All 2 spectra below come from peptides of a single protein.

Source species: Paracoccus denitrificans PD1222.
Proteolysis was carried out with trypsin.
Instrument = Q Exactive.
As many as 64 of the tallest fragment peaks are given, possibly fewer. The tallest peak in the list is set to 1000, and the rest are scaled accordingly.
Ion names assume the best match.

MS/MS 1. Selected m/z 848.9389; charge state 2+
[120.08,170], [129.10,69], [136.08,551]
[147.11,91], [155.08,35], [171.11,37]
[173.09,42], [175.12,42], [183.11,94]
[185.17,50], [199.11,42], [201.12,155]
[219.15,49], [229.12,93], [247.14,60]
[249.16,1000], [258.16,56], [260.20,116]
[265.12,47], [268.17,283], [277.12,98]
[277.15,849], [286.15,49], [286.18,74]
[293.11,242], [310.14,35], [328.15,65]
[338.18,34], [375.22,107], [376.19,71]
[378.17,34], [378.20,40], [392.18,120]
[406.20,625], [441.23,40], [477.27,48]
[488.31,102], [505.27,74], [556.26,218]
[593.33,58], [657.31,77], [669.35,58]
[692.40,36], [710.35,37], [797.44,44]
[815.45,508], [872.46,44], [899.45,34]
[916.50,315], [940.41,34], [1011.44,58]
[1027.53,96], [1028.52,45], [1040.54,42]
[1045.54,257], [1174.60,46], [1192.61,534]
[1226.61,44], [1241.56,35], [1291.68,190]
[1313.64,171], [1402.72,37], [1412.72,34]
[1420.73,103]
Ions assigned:
147.11,y1 +K
260.20,y2 +L
375.22,y3 +D
488.31,y4 +L
815.45,y7 +PTE
916.50,y8 +T
1045.54,y9 +E
1192.61,y10 +F
1291.68,y11 +V
1420.73,y12 +E
277.15,b2 +LY
406.20,b3 +E
505.27,b4 +V
129.10,y1-H2O
797.44,y7-H2O
1027.53,y9-H2O
1028.52,y9-NH3
1174.60,y10-H2O
1402.72,y12-H2O
249.16,a2
378.20,a3
477.27,a4
171.11,internal TP-CO
199.11,internal TP
201.12,internal EV-CO
219.15,internal VF-CO
229.12,internal EV
247.14,internal VF
265.12,internal YE-CO
277.12,internal FE
293.11,internal YE
310.14,internal ETP-H2O
328.15,internal ETP
376.19,internal EVF
378.17,internal FET
392.18,internal YEV
441.23,internal PTEL
556.26,internal PTELD
120.08,imm. F
136.08,imm. Y
Peptide: LYEVFETPTELDLK (0.99)
Looks chimeric with: ATLVSDANAYVFEVAK (2+), giving b2 173.09, y5 593.33, y6 692.40, y9 1040.54, y11 1226.61, y12 1313.64, y13 1412.72

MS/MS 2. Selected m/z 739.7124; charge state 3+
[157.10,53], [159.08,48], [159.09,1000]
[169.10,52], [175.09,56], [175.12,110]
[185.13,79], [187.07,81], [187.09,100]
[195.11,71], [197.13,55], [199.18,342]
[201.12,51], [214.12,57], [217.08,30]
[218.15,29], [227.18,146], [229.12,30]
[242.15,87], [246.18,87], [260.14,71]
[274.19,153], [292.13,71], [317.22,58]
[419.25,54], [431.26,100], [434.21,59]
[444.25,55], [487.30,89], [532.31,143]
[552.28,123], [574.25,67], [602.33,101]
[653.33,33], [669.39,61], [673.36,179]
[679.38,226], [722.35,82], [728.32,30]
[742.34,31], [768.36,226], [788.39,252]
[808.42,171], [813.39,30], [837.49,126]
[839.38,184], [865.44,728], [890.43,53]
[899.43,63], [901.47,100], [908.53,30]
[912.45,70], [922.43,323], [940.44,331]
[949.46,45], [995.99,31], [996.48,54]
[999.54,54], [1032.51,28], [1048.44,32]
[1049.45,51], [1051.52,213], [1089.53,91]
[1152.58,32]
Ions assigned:
246.18,y2 +VK
317.22,y3 +A
431.26,y4 +N
532.31,y5 +T
679.38,y6 +F
808.42,y7 +E
865.44,y8 +G
1051.52,y9 +W
1152.58,y10 +T
995.99,y18^2+
227.18,b2 +LL
199.18,a2
187.07,internal DA
195.11,internal PP
217.08,internal TD
434.21,internal FTNA
552.28,internal PPPPY
574.25,internal PPYTD
653.33,internal PPPPYT
159.09,imm. W
996.48,y18^2+ 13C
Peptide: LLPPPPYTDATWGEFTNAVK (0.99)
Looks chimeric with: AMGMETC[Carbamidomethyl]MTLGMLDADQALR (3+), giving y1 175.12, y4 487.30, y5 602.33, y6 673.36, y7 788.39, y8 901.47, y9 1032.51, y10 1089.53

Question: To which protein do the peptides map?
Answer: Glutamate--tRNA ligase 1 (gltX1, A1B0F1).

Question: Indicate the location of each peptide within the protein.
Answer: LYEVFETPTELDLK (93-106), LLPPPPYTDATWGEFTNAVK (381-400).

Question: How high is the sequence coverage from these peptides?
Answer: A total of 34 of 441 residues (8%).